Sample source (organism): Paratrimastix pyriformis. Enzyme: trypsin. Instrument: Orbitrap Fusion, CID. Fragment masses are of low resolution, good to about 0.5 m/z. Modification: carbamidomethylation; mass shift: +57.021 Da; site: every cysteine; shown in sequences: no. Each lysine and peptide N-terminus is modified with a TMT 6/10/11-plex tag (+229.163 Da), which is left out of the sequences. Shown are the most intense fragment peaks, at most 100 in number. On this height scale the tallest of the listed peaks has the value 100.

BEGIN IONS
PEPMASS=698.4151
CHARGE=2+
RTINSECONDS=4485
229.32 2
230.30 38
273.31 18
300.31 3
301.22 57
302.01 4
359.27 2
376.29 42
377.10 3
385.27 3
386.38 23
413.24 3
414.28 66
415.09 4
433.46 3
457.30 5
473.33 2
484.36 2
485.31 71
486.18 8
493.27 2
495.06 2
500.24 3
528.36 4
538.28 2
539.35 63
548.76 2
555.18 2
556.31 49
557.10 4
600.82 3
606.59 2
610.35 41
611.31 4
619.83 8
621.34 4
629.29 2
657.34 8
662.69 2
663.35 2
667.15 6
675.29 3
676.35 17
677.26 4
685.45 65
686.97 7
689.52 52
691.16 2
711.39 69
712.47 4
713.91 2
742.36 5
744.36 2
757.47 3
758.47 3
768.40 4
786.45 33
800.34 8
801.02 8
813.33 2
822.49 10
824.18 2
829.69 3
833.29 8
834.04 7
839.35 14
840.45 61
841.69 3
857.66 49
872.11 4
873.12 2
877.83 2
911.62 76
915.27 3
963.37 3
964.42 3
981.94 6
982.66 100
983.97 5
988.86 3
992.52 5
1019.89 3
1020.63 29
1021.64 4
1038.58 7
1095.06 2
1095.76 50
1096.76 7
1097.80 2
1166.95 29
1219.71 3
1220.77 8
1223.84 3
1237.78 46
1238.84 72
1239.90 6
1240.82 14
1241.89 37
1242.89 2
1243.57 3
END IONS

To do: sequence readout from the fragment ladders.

The precursor at m/z 698.4151, charge 2+, has a neutral mass of 1394.816 Da.

y ions in order from the C-terminus, measured from water plus a proton (19.018):
y1 376.29: +357.27 = K(+229.16)
y2 539.35: +163.06 = Y
y3 610.35: +71.00 = A
y4 711.39: +101.04 = T
y5 840.45: +129.06 = E
y6 911.62: +71.17 = A
y7 982.66: +71.04 = A
y8 1095.76: +113.10 = L/I
Last y -> MH+ (whole peptide): 300.06 = A with the terminal +229.16

b fragments, read from the N-terminus, starting with one proton (1.007):
b1 301.22: +300.21 = A with the terminal +229.16
b2 414.28: +113.06 = L/I
b3 485.31: +71.03 = A
b4 556.31: +71.00 = A
b5 685.45: +129.14 = E
b6 786.45: +101.00 = T
b8 1020.63: +234.18 = possibly A + Y, or F + S, or H + P, or M(+15.99) + S (order not shown)
The gap from the last b ion to the whole peptide (MH+, less water) is 357.18, which corresponds to K(+229.16)

We match the spectrum to AIAAETAYK, calculated mass 1394.818 Da. The steps do not tell L from I, so the letters chosen there are not shown by the ladders.

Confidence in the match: very strong, 99%
Peak annotations:
y1 376.29
y2 539.35
y3 610.35
y4 711.39
y5 840.45
y6 911.62
y7 982.66
y8 1095.76
b1 301.22
b2 414.28
b3 485.31
b4 556.31
b5 685.45
b6 786.45
b8 1020.63
y1-NH3 359.27
y5-H2O 822.49
b4-H2O 538.28
b6-H2O 768.40
b7-H2O 839.35
a1 273.31
a2 386.38
a3 457.30
a4 528.36
a6 758.47
precursor-H2O++ 689.52
y1 iso1 377.10
b2 iso1 415.09
b3 iso1 486.18
y3 iso1 611.31
y4 iso1 712.47
b8 iso1 1021.64
y8 iso1 1096.76